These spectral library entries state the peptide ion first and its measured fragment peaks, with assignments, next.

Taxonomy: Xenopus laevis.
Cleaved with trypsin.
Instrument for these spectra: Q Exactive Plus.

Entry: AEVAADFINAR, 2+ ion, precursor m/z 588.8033
84.0448;93 = imm. E-H2O,
84.0813;97,
86.0969;603 = imm. L/I,
98.9846;59,
99.1885;61,
101.0711;92,
102.0553;102 = imm. E,
110.0714;276,
115.0869;66,
120.0809;264 = imm. F,
129.1011;89,
136.0758;219,
143.1173;89 = int(VA-CO),
147.1125;62,
159.0914;83,
171.1122;256 = int(VA),
173.0921;439 = a2,
175.1185;124 = y1,
196.9613;80,
201.0870;999 = b2,
300.1561;427 = b3,
473.2805;74 = y4,
620.3494;367 = y5,
735.3857;458 = y6,
806.4162;586 = y7,
877.4539;665 = y8,
878.4466;280,
976.5164;227 = y9,
993.1031;74
Certainty: 0.99

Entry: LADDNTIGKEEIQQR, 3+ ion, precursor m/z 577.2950
129.1022;165,
147.1128;25,
157.1332;695 = a2,
175.1184;149 = y1,
185.1281;307 = b2,
186.1235;99 = int(GK),
187.1440;34,
216.0974;43 = int(NT),
230.0764;49 = int(DN),
231.0604;53 = int(DD),
239.0938;106,
289.1607;27,
299.0606;51,
300.1557;49 = b3,
303.1773;52 = y2,
313.1151;31,
345.1039;92 = int(DDN),
355.0683;384,
414.2086;42 = y3-NH3,
426.1964;32,
428.1388;194,
431.2342;204 = y3,
446.1504;213 = int(DDNT),
465.7542;32 = y7^2+,
494.2630;126 = y8^2+,
499.1770;105,
517.1910;56,
541.2319;75,
544.2446;29,
544.3192;199 = y4,
550.8063;103 = y9^2+,
601.3293;54 = y10^2+,
658.3507;146 = y11^2+,
673.3616;194 = y5,
707.3538;36 = y12-NH3^2+,
715.8669;137 = y12^2+,
764.3753;101 = y13-H2O^2+,
764.8677;97 = y13-NH3^2+,
773.3785;471 = y13^2+,
799.8937;91 = y14-H2O^2+,
800.3844;49 = b8,
802.4026;481 = y6,
808.8978;485 = y14^2+,
930.4990;156 = y7,
987.5195;999 = y8,
1100.1465;32,
1100.5997;300 = y9,
1201.6538;40 = y10
Certainty: 0.99